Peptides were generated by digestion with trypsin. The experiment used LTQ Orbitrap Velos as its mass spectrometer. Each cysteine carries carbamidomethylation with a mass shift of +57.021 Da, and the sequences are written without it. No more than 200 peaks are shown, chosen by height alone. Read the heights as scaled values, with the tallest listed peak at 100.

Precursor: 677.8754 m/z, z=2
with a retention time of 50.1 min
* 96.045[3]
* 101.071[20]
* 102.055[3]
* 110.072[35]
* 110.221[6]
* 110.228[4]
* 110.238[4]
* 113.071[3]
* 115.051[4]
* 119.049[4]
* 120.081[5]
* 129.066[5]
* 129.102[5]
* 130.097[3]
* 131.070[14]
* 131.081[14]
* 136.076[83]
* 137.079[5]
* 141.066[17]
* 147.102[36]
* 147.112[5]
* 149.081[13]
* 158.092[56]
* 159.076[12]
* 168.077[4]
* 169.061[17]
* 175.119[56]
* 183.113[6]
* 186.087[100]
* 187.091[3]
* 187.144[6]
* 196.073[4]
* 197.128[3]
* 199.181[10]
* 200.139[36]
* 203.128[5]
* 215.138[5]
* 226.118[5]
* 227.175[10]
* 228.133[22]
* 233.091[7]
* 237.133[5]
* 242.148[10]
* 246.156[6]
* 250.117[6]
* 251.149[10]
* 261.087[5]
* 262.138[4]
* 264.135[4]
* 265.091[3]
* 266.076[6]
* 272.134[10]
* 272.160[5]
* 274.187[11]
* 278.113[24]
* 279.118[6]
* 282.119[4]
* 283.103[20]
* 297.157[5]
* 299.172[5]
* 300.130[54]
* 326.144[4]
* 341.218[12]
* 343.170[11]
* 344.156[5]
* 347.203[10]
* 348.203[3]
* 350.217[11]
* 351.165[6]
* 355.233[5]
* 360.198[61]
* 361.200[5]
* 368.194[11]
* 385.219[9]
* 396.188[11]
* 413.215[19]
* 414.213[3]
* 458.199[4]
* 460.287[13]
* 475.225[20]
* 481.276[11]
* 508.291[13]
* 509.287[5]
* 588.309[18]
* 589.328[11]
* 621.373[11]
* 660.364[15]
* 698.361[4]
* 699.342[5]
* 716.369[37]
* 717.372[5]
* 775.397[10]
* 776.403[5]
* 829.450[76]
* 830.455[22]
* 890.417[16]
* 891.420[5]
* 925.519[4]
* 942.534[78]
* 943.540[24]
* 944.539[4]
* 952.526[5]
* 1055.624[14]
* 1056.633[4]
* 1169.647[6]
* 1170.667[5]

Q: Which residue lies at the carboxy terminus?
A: Arginine (R).

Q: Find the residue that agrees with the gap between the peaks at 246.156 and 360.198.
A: The spacing comes out at 114.042. That corresponds to asparagine (N), residue mass 114.043.

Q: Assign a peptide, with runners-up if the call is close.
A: NANILLQIDNAR
Reliability: high, 99%
Runners-up: -

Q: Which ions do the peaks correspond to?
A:
ion	m/z
imm. Q	101.071
a2	158.092
b2-H2O	168.077
b2-NH3	169.061
y1	175.119
b2	186.087
b2 iso1	187.091
internal IL-CO	199.181
internal NI-CO	200.139
internal IL	227.175
internal NI	228.133
internal LQ	242.148
y2	246.156
a3	272.134
b3-H2O	282.119
b3-NH3	283.103
internal ANI	299.172
b3	300.130
internal NIL	341.218
y3-NH3	343.170
internal LLQ	355.233
y3	360.198
y3 iso1	361.200
a4	385.219
b4-NH3	396.188
b4	413.215
y4-NH3	458.199
y4	475.225
b5-H2O	508.291
y5	588.309
b6-H2O	621.373
y6-H2O	698.361
y6-NH3	699.342
y6	716.369
y6 iso1	717.372
y7	829.450
y7 iso1	830.455
y8	942.534
y8 iso1	943.540
y8 iso2	944.539
y9	1055.624
y9 iso1	1056.633

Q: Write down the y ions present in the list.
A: y1, y2, y3, y4, y5, y6, y7, y8 and y9.

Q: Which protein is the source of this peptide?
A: Keratin, type I cytoskeletal 17 (KRT17, Q04695), residues 152 to 163 (not unique: other genes encoding it, 1).

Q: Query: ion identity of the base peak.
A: The identity of the m/z 186.087 peak is b2: the first 2 residues (NA), charge 1+.

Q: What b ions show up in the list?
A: b2, b3 and b4.